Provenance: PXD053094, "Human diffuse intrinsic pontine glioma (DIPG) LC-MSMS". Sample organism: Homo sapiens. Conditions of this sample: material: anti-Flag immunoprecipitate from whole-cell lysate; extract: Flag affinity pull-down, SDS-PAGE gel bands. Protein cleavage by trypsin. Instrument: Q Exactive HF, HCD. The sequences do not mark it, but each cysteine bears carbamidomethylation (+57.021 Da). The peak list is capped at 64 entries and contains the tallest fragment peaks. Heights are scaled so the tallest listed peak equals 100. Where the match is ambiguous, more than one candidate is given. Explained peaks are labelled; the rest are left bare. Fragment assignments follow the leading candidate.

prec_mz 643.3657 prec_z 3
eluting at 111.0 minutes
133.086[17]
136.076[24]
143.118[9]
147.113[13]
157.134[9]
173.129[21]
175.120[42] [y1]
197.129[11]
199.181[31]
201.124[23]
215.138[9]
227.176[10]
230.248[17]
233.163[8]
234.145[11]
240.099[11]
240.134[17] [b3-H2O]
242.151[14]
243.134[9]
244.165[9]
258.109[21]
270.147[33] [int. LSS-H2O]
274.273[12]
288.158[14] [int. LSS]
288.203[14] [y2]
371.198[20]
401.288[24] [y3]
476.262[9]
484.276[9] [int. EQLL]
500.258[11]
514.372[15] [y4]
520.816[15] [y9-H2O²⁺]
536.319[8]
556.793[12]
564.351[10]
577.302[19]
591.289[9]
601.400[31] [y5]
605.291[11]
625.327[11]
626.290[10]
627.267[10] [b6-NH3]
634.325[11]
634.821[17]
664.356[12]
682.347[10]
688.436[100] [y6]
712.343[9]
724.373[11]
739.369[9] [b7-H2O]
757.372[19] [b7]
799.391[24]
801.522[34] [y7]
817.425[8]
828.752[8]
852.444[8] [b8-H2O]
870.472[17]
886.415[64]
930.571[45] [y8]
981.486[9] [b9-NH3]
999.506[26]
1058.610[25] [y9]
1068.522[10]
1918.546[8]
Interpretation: GSLEEQLLQELSSLILR (99%)
Mods: none | Chemical formula: C84H146N22O29 | Precursor mass error: +6.6 ppm | Neutral mass: 1927.075 Da | Residues the ladder does not order: G1-L7